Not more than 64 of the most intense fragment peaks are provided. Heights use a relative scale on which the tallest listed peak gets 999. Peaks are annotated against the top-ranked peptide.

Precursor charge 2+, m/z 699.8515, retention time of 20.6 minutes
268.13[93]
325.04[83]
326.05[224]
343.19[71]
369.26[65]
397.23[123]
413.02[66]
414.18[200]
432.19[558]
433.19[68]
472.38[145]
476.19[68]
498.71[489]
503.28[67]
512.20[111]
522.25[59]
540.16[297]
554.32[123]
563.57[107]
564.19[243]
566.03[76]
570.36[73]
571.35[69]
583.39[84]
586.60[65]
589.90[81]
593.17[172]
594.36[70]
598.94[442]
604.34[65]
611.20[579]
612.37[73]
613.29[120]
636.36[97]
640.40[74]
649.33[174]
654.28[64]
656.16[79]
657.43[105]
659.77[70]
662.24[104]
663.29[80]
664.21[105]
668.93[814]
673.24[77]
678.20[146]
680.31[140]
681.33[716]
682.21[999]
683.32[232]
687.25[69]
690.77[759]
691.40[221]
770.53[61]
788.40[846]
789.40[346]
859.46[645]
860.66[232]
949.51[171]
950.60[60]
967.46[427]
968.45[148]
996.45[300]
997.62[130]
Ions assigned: 432.19 y(4) | 503.28 y(5) | 604.34 y(6) | 788.40 y(8) | 859.46 y(9) | 996.45 y(10) | 498.71 y(10)^2 | 598.94 y(12)^2 | 649.33 y(13)^2 | 540.16 b(5) | 611.20 b(6) | 967.46 b(10) | 414.18 y(4)-18 | 589.90 y(12)-18^2 | 522.25 b(5)-18 | 593.17 b(6)-18 | 680.31 b(7)-18 | 512.20 a(5) | 690.77 parent-18^2 | 433.19 y(4)+i | 594.36 b(6)-18+i | 612.37 b(6)+i | 789.40 y(8)+i | 860.66 y(9)+i | 968.45 b(10)+i | 997.62 y(10)+i
Best candidate: TTAEHASPTAPTSK
How sure: almost certain
Modified residues: none
Formula: C58H95N17O23
Error: +7.0 ppm
Matched intensity: 55%
Backbone bonds with an ion: 8 of 13
Observed mass: 1397.688 Da
Order not shown by the fragments: A3-E4, S7-P8, P11-K14

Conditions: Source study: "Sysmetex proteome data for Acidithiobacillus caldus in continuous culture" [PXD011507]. The sample material stems from Acidithiobacillus caldus. Acetone-precipitated proteins dissolved in urea/thiourea, reduced with DTT, alkylated with iodoacetamide, digested with LysC then trypsin, desalted on STAGE tips; nano-LC with a 180 min gradient, Orbitrap MS/MS, positive mode, data-dependent acquisition. Recorded for this sample: strain: DSM 8584; genome: GCF_000175575.2; setting: axenic continuous culture, 38 °C; medium: Mackintosh basal salt medium with 5 mM potassium tetrathionate, pH 2.0. Protein digestion was performed with trypsin. Mass spectrometer LTQ Orbitrap Elite, fragmentation CID. Expect fragment mass errors of up to 0.5 m/z.